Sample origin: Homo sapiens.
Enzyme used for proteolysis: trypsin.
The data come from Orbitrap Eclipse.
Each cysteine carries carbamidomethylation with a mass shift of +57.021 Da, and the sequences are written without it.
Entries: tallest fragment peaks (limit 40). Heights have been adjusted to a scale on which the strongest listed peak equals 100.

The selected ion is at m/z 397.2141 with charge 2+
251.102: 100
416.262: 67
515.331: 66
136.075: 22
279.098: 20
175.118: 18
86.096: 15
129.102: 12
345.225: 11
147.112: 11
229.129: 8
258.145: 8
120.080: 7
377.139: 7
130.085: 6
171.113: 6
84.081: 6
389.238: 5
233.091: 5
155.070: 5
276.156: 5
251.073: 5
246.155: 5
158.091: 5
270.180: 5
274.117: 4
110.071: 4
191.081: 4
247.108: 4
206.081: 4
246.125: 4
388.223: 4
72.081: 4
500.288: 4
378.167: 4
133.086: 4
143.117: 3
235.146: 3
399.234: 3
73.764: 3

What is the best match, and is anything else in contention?
DYVAVAR (99%)

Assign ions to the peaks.
251.102 [a2], 416.262 [y4], 515.331 [y5], 136.075 [Y immonium], 279.098 [b2], 175.118 [y1], 345.225 [y3], 229.129 [y2-NH3], 171.113 [internal-VA], 246.155 [y2], 158.091 [y1-NH3], 270.180 [internal-VAV], 72.081 [V immonium], 378.167 [b3], 143.117 [internal-VA-CO], 399.234 [y4-NH3]